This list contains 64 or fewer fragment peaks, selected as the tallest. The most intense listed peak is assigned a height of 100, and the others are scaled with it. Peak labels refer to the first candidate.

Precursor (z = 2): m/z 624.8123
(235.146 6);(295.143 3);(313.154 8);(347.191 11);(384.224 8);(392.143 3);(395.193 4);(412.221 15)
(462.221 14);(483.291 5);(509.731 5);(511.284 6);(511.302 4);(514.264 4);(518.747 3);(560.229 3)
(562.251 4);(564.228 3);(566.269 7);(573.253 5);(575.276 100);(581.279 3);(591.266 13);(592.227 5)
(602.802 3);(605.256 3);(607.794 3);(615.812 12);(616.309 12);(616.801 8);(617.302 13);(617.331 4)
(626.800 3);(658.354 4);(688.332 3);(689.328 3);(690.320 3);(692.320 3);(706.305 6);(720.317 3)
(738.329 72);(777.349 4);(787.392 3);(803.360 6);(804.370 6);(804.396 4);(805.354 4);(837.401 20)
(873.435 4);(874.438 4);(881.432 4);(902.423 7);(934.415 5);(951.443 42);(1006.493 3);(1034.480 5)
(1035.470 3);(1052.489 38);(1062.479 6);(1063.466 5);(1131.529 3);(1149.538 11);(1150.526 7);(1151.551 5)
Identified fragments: 347.191 [y3], 384.224 [a4], 392.143 [internal FED], 395.193 [b4-NH3], 412.221 [b4], 462.221 [y4], 483.291 [a5], 511.284 [b5], 566.269 [y10-H2O++], 573.253 [y5-H2O], 575.276 [y10++], 591.266 [y5], 615.812 [parent-H2O++], 616.309 [parent-H2O++ isotope], 658.354 [b6], 688.332 [internal PTNVFE], 720.317 [y6-H2O], 738.329 [y6], 787.392 [b7], 837.401 [y7], 902.423 [b8], 934.415 [y8-NH3], 951.443 [y8], 1034.480 [y9-H2O], 1035.470 [y9-NH3], 1052.489 [y9], 1131.529 [y10-H2O], 1149.538 [y10]
Proposed peptide: VPTNVFEDAEK
Match confidence: 0.99
Runners-up: none
PTMs: none
Monoisotopic mass: 1247.6034 Da
Error: +5.3 ppm
Matched intensity: 72%
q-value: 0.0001
Measured neutral mass: 1247.610 Da
Stretches of unproven order: A9-K11

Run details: Species of origin: Adineta vaga. Digestion enzyme: trypsin. Spectra from timsTOF Pro.